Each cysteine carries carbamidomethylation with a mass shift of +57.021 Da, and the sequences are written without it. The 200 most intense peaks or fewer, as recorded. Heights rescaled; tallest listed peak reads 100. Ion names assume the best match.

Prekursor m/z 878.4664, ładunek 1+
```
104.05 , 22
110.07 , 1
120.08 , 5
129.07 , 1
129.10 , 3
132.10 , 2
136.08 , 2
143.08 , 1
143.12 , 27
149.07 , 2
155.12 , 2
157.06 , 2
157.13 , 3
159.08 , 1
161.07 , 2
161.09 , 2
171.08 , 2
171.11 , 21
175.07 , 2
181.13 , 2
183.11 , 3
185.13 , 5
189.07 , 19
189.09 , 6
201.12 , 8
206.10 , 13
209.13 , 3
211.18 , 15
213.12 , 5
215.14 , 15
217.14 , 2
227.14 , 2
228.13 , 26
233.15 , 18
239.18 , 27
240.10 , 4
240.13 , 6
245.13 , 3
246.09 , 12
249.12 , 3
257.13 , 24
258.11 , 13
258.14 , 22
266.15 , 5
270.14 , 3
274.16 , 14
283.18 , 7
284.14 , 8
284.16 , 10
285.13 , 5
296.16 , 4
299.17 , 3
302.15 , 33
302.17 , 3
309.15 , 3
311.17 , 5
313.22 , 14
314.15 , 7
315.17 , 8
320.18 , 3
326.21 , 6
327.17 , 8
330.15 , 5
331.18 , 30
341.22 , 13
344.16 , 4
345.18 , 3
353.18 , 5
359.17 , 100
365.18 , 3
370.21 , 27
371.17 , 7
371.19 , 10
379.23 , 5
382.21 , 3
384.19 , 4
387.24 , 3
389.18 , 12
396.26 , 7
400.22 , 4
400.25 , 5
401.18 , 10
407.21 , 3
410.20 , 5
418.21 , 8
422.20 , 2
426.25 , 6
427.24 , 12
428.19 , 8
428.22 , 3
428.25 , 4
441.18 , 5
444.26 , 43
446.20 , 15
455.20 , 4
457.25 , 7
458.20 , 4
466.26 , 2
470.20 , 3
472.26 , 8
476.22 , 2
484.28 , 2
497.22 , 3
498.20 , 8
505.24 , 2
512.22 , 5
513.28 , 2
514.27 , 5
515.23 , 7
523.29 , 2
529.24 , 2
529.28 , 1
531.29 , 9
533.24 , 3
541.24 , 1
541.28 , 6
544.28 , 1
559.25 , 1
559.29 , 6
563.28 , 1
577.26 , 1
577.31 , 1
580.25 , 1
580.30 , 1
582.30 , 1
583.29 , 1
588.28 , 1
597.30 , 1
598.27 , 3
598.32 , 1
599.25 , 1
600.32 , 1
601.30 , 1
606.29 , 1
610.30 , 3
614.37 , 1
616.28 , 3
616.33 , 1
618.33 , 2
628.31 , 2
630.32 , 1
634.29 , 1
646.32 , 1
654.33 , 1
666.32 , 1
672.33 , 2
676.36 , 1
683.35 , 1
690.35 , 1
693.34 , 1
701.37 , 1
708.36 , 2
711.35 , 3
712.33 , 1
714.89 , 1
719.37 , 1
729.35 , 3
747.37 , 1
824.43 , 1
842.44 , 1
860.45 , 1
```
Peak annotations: y1 (132.10), y2 (233.15), y3 (320.18), y4 (407.21), y6 (577.31), y7 (708.36), b2 (171.11), b3 (302.15), b4 (359.17), b5 (472.26), b6 (559.29), b7 (646.32), b8 (747.37), y2-H2O (215.14), y3-H2O (302.17), y7-H2O (690.35), b6-H2O (541.28), b7-H2O (628.31), b8-H2O (729.35), a2 (143.12), a3 (274.16), a4 (331.18), a5 (444.26), a6 (531.29), a7 (618.33), p-H2O (860.45), int. GIS-H2O (240.13), int. GIS (258.14), int. GISS (345.18), immonium M (104.05)
Best hit: GLMGISSTL, 0.99
Modifications: none
Formula: C37H67N9O13S
Mass error: +1.4 ppm
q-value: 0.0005
From protein: NF-kappa-B inhibitor epsilon (NFKBIE, O00221)
Position in protein: 448-456
Neutral mass: 877.459 Da
Order not fixed by the main ion series: G1-L2

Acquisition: The study looks for mycobacterial peptides presented by HLA molecules on THP-1 macrophages infected with BCG, to find new tuberculosis vaccine antigens. HLA class I (W6/32) peptides were eluted from infected cells under several conditions (live or heat-killed BCG, with or without IFN-gamma plus anti-IL10, harvested at 1 or 7 days). Each sample was split into two HPLC fraction pools. Recorded for this sample: organism: Homo sapiens infected with Mycobacterium bovis BCG; strain: THP-1; material: macrophage-like cells (PMA-differentiated); treatment: infection with BCG-GFP; extract: HLA class I-bound peptides (W6/32 immunoprecipitation); fraction: pooled even HPLC fractions. The peptides were not produced by a protease digestion step. MS instrument: Orbitrap Fusion Lumos.